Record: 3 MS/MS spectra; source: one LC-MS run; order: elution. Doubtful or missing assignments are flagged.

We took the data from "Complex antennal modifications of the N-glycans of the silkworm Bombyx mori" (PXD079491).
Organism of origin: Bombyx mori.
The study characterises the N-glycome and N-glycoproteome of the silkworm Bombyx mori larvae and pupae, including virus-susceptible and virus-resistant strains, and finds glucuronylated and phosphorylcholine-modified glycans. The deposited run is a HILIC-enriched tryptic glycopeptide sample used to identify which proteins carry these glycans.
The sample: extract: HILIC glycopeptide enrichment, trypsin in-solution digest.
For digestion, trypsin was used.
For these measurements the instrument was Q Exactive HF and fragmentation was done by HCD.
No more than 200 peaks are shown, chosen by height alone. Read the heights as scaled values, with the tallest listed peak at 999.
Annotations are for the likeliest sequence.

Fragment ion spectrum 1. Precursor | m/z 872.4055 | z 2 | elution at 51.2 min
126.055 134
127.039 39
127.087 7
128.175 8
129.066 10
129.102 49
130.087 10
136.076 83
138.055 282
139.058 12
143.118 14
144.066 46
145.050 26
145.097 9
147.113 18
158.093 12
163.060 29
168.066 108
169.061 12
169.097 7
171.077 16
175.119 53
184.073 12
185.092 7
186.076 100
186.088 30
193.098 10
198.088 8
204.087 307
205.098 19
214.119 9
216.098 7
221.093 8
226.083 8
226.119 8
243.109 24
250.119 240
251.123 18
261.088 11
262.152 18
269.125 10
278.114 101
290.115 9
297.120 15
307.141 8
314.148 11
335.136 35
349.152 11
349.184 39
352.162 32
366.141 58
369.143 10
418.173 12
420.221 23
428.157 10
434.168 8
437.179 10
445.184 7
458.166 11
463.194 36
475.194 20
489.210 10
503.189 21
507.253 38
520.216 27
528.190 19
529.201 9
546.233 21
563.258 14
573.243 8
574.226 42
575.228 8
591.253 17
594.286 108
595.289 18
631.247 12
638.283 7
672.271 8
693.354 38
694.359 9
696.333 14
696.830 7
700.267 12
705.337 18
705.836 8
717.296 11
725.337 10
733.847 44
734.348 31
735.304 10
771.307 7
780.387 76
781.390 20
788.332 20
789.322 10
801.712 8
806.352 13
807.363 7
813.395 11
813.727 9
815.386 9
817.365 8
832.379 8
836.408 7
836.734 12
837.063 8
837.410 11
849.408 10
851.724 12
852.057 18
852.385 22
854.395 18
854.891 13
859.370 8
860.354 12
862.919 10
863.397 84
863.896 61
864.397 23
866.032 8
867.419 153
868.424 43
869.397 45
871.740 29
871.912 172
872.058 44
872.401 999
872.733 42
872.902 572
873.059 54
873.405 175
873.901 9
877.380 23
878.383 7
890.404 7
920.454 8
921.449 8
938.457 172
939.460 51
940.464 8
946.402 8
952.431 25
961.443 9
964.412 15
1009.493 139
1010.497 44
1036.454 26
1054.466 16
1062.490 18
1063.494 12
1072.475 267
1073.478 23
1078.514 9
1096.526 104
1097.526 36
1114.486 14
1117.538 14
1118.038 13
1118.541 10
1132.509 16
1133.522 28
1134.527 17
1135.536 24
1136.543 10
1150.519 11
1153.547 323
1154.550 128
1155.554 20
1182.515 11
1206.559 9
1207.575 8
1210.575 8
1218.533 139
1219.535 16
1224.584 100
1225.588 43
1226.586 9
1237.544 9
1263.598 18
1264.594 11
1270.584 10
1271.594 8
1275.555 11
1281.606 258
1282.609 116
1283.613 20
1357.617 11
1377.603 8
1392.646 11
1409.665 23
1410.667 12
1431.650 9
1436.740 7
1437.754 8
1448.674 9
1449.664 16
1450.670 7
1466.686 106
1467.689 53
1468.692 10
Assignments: no ion series assigned
First choice: unidentified

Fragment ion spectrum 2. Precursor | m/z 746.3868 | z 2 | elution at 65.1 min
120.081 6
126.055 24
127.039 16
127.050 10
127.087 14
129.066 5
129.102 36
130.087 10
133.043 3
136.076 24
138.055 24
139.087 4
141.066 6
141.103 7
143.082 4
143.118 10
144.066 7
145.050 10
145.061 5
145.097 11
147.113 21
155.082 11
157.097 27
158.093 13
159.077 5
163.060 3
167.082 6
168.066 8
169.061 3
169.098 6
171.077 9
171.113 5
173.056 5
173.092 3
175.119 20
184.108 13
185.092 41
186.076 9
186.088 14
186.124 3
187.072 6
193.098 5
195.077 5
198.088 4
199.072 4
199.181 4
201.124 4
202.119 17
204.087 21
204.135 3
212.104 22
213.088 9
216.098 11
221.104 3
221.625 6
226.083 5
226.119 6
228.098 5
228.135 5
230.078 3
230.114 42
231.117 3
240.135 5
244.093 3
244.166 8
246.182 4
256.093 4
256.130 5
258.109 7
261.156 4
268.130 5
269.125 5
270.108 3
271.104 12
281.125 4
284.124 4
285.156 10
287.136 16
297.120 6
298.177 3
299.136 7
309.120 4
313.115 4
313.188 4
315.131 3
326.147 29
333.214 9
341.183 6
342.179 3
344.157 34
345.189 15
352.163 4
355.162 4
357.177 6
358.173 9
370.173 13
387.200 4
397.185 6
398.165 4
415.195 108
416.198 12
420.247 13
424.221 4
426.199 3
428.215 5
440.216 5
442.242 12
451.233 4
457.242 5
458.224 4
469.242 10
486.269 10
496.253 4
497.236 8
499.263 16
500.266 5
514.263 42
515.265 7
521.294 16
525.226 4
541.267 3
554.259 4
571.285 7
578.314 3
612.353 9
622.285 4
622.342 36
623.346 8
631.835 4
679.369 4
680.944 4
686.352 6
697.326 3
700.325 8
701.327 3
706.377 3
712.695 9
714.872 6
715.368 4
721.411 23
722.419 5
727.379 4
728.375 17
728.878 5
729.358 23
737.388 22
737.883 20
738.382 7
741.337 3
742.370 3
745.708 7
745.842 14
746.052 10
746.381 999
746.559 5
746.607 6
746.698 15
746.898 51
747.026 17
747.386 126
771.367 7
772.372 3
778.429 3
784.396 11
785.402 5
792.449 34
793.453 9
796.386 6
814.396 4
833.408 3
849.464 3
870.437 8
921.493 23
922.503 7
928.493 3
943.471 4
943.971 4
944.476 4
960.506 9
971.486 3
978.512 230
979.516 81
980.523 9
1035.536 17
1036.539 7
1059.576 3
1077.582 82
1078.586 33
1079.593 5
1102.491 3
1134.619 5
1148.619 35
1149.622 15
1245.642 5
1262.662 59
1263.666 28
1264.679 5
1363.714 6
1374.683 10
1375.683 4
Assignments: 147.113 -> y(1)+; 246.182 -> y(2)+; 333.214 -> y(3)+; 420.247 -> y(4)+; 521.294 -> y(5)+; 622.342 -> y(6)+; 721.411 -> y(7)+; 792.449 -> y(8)+; 921.493 -> y(9)+; 978.512 -> y(10)+; 1077.582 -> y(11)+; 1148.619 -> y(12)+; 1262.662 -> y(13)+; 631.835 -> y(13)++; 1363.714 -> y(14)+; 129.066 -> b(1)+; 230.114 -> b(2)+; 344.157 -> b(3)+; 415.195 -> b(4)+; 514.263 -> b(5)+; 571.285 -> b(6)+; 700.325 -> b(7)+; 771.367 -> b(8)+; 870.437 -> b(9)+; 971.486 -> b(10)+; 129.102 -> y(1)-H2O+; 130.087 -> y(1)-NH3+; 960.506 -> y(10)-H2O+; 1059.576 -> y(11)-H2O+; 1245.642 -> y(13)-NH3+; 212.104 -> b(2)-H2O+; 326.147 -> b(3)-H2O+; 397.185 -> b(4)-H2O+; 398.165 -> b(4)-NH3+; 496.253 -> b(5)-H2O+; 497.236 -> b(5)-NH3+; 554.259 -> b(6)-NH3+; 202.119 -> a(2)+; 387.200 -> a(4)+; 486.269 -> a(5)+; 737.388 -> precursor-H2O++; 143.118 -> internal-AV-CO; 157.097 -> internal-VG; 158.093 -> internal-NA-CO; 159.077 -> internal-GE-CO; 169.061 -> internal-GE-H2O; 171.113 -> internal-AV; 186.088 -> internal-NA; 187.072 -> internal-GE; 198.088 -> internal-TN-H2O; 201.124 -> internal-VT; 216.098 -> internal-TN; 228.135 -> internal-AVG; 258.109 -> internal-GEA; 269.125 -> internal-TNA-H2O; 285.156 -> internal-NAV; 287.136 -> internal-TNA; 342.179 -> internal-NAVG; 357.177 -> internal-AVGE; 231.117 -> b(2)+ M+1; 416.198 -> b(4)+ M+1; 515.265 -> b(5)+ M+1; 623.346 -> y(6)+ M+1; 701.327 -> b(7)+ M+1; 722.419 -> y(7)+ M+1; 737.883 -> precursor-H2O++ M+1; 738.382 -> precursor-H2O++ M+2; 772.372 -> b(8)+ M+1; 793.453 -> y(8)+ M+1; 922.503 -> y(9)+ M+1; 979.516 -> y(10)+ M+1; 980.523 -> y(10)+ M+2; 1078.586 -> y(11)+ M+1; 1079.593 -> y(11)+ M+2; 1149.622 -> y(12)+ M+1; 1263.666 -> y(13)+ M+1; 1264.679 -> y(13)+ M+2
First choice: [Carbamidomethyl]-ATNAVGEAVTTSSVK - strong, 85%
Calculated monoisotopic mass: 1490.7577 Da | Matched intensity: 41% | Protein match: KETTIN (Bmkettin, Q8T103) | Species: Bombyx mori | Order not fixed by the main ion series: none

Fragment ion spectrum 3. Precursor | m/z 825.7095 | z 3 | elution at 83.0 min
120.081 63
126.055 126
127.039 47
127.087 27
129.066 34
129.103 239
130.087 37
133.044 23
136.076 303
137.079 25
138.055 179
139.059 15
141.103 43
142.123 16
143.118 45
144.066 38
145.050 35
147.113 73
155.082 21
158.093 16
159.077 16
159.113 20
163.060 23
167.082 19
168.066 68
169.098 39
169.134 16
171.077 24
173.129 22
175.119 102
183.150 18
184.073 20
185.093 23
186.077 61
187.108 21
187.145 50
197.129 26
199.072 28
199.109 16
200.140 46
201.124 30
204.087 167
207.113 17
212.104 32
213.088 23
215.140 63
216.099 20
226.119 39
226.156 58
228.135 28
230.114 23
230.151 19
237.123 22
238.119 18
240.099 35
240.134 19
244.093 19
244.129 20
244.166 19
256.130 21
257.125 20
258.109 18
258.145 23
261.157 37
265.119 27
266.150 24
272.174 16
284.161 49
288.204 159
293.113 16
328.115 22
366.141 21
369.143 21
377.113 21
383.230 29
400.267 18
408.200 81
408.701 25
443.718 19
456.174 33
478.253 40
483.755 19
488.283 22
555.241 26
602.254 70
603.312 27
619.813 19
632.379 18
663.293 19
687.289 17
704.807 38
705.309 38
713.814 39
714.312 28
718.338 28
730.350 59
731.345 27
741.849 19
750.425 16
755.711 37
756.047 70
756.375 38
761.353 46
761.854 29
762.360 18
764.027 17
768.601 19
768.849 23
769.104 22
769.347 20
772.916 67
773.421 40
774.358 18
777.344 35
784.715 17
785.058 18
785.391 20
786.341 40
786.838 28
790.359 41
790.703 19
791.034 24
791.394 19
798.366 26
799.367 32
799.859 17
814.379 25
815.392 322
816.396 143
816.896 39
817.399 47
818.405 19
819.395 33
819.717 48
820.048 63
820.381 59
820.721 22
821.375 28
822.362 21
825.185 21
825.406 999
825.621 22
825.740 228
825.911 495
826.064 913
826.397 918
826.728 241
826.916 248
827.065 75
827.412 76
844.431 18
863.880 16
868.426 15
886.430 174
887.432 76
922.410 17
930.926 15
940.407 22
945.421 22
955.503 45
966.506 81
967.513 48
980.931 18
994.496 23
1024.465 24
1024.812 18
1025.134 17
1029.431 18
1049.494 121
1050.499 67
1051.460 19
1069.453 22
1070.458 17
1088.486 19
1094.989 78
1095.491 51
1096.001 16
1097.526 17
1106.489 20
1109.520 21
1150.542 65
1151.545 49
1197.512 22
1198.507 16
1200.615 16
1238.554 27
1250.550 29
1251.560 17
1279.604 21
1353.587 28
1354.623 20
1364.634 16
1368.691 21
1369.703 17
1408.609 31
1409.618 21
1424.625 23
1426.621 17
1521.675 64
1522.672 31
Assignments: 147.113 -> y(1)+; 261.157 -> y(2)+; 488.283 -> y(4)+; 603.312 -> y(5)+; 718.338 -> y(6)+; 815.392 -> y(7)+; 408.200 -> y(7)++; 886.430 -> y(8)+; 443.718 -> y(8)++; 1049.494 -> y(9)+; 1150.542 -> y(10)+; 215.140 -> b(2)+; 777.344 -> b(7)+; 940.407 -> b(8)+; 1069.453 -> b(9)+; 1197.512 -> b(10)+; 1426.621 -> b(12)+; 129.103 -> y(1)-H2O+; 130.087 -> y(1)-NH3+; 244.129 -> y(2)-NH3+; 798.366 -> y(7)-NH3+; 868.426 -> y(8)-H2O+; 1029.431 -> y(17)-NH3++; 197.129 -> b(2)-H2O+; 284.161 -> b(3)-H2O+; 383.230 -> b(4)-H2O+; 1408.609 -> b(12)-H2O+; 187.145 -> a(2)+; 328.115 -> internal-PDD; 377.113 -> internal-SC[Carbamidomethyl]E; 456.174 -> internal-PDDQ; 555.241 -> internal-PDDQV; 133.044 -> imm C(cam); 136.076 -> imm Y; 137.079 -> imm Y M+1; 408.701 -> y(7)++ M+1; 816.396 -> y(7)+ M+1; 817.399 -> y(7)+ M+2; 818.405 -> y(7)+ M+3; 887.432 -> y(8)+ M+1; 1050.499 -> y(9)+ M+1; 1070.458 -> b(9)+ M+1; 1151.545 -> y(10)+ M+1; 1198.507 -> b(10)+ M+1; 1409.618 -> b(12)-H2O+ M+1
First choice: ITSVSC[Carbamidomethyl]EYEQQTYAPDDQVNK - very strong, 99%
Calculated monoisotopic mass: 2474.0907 Da | Matched intensity: 23% | Protein match: TIN-ag-RP (100144548, A0MA79) | Species: Bombyx mori | Peptide ends: one end was not made by the enzyme | Order not fixed by the main ion series: I1-T2, S3-E7, Q18-V19